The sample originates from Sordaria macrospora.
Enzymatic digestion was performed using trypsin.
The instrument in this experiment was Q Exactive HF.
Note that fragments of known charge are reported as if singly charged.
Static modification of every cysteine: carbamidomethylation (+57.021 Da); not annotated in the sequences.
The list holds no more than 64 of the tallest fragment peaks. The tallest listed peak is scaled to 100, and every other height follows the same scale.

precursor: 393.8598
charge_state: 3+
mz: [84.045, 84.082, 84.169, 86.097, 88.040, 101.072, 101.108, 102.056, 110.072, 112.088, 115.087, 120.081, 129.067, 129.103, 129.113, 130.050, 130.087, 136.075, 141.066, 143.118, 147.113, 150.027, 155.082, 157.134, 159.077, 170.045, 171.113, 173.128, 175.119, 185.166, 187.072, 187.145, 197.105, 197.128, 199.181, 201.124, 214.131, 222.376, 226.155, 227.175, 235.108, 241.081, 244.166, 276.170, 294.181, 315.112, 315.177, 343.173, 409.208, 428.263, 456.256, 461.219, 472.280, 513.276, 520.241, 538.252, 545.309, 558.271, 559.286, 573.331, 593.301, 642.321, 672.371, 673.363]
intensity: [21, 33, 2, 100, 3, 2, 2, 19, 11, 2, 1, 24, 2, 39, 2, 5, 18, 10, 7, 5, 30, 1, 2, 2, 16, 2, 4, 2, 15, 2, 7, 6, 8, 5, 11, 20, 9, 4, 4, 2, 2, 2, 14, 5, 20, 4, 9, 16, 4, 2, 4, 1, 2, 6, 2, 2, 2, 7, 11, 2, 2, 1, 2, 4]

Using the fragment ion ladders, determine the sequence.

The precursor ion at m/z 393.8598 carries charge 3+, so its neutral mass is 1178.558 Da.

Starting from water plus a proton (19.018), the y series reads from the C-terminus:
y1 147.113: +128.095 = K
y2 294.181: +147.068 = F
y3 409.208: +115.027 = D
y4 538.252: +129.044 = E
From the final y ion to the full peptide (MH+): 641.31 = unidentified residues

b series, reading in from the N-terminus, initial value a proton (1.007):
b2 214.131: +213.124 = a gap that fits G + R, or N + V (order open)
b3 343.173: +129.042 = E
b4 456.256: +113.083 = L/I
b5 513.276: +57.020 = G
b6 642.321: +129.045 = E

Result: [213.124 Da]ELGEEDFK, incomplete where a mass is shown. Any L could be I.

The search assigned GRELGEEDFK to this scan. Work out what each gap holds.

213.124 = GR (calculated 213.123)
Whole peptide: calculated 1178.557 Da, measured 1178.558.

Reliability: firm, 99%
Ion assignments: 147.113 [y_1], 294.181 [y_2], 409.208 [y_3], 538.252 [y_4], 214.131 [b_2], 343.173 [b_3], 456.256 [b_4], 513.276 [b_5], 642.321 [b_6], 129.103 [y_1-18], 130.087 [y_1-17], 276.170 [y_2-18], 520.241 [y_4-18], 197.105 [b_2-17], 315.177 [a_3], 428.263 [a_4], 143.118 [internal LG-28], 159.077 [internal GE-28], 171.113 [internal LG], 187.072 [internal GE], 84.045 [imm. E-18], 84.082 [imm. K-17], 86.097 [imm. L/I], 88.040 [imm. D], 101.108 [imm. K], 102.056 [imm. E], 112.088 [imm. R-17], 120.081 [imm. F], 129.113 [imm. R]